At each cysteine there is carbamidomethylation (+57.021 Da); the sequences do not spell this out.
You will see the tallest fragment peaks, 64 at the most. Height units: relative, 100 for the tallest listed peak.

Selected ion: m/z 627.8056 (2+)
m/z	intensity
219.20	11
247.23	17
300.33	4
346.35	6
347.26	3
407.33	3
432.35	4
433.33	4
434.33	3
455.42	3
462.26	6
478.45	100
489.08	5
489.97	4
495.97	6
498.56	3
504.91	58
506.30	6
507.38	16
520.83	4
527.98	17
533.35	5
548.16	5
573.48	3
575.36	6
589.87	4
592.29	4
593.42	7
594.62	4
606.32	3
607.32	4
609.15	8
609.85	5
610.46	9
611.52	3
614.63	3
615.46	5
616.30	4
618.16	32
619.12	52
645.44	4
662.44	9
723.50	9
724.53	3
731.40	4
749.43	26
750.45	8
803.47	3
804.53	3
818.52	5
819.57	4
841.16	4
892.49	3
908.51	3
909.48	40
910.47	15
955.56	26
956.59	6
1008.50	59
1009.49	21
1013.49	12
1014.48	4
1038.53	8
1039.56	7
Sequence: FVVCSSLDEAK
Est. probability: 99%
Mods: only the fixed ones
Chemical formula: C54H87N13O19S
Monoisotopic mass: 1253.5962 Da
Error: +0.4 ppm
Bond coverage: 6 of 10
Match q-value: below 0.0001
Neutral mass: 1253.597 Da
Order not shown by the fragments: F1-V2, S6-L7, E9-K11
Annotated peaks:
1008.50,y9
504.91,y9++
619.12,precursor-H2O++
909.48,y8
749.43,y7
1009.49,y9 isotope
247.23,b2
910.47,y8 isotope
219.20,a2
662.44,y6
750.45,y7 isotope
593.42,b5
506.30,b4
346.35,b3
462.26,y4
731.40,y7-H2O
645.44,y6-NH3
892.49,y8-NH3
908.51,b8
347.26,y3

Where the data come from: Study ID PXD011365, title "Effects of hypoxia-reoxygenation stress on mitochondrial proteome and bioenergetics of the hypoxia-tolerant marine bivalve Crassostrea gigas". Sample: Magallana gigas. Recorded for this sample: material: gill mitochondria; extract: phosphoprotein-enriched mitochondrial proteins. Digestion protease: trypsin. Expect fragment mass errors of up to 0.5 m/z.